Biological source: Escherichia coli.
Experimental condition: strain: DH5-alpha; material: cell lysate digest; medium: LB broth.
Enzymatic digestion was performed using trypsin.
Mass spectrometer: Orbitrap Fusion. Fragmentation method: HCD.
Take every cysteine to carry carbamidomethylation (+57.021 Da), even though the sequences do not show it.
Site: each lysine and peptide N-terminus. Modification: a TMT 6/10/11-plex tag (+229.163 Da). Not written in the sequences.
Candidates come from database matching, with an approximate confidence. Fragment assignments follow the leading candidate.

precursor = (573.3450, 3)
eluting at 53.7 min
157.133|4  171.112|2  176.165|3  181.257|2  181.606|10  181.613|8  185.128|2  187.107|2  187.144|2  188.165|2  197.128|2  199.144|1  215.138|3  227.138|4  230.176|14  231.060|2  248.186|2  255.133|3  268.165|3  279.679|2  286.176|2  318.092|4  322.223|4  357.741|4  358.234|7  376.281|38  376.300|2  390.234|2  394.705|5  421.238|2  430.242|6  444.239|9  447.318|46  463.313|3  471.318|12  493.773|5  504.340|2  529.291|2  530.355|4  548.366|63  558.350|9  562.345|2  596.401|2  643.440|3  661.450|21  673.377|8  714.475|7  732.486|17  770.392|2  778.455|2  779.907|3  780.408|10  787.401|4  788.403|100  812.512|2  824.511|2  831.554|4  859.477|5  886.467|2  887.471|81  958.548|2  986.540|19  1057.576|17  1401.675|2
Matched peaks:
y1 +K	376.281
y2 +A	447.318
y3 +T	548.366
y4 +L	661.450
y5 +A	732.486
y6 +V	831.554
b1 +Q	358.234
b2 +I	471.318
b3 +S	558.350
b4 +D	673.377
b5 +D	788.403
b6 +V	887.471
b7 +V	986.540
b8 +A	1057.576
y4-H2O	643.440
y4-H2O²⁺	322.223
y5-H2O	714.475
y5-H2O²⁺	357.741
b5-H2O	770.392
a3	530.355
a6	859.477
a7	958.548
int AL-CO	157.133
int VA	171.112
int AL	185.128
int LT-CO	187.144
int LT-H2O	197.128
int VV	199.144
int LT	215.138
int ALT-H2O	268.165
int ALT	286.176
Matches:
1. QISDDVVALTAK [confident]
PTMs: only the fixed ones; Molecular formula: C70[13C]8H134N16[15N]2O24; Matched intensity: 80%; Backbone bonds with an ion: 11 of 11; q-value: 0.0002; Species: Escherichia coli; Observed mass: 1717.013 Da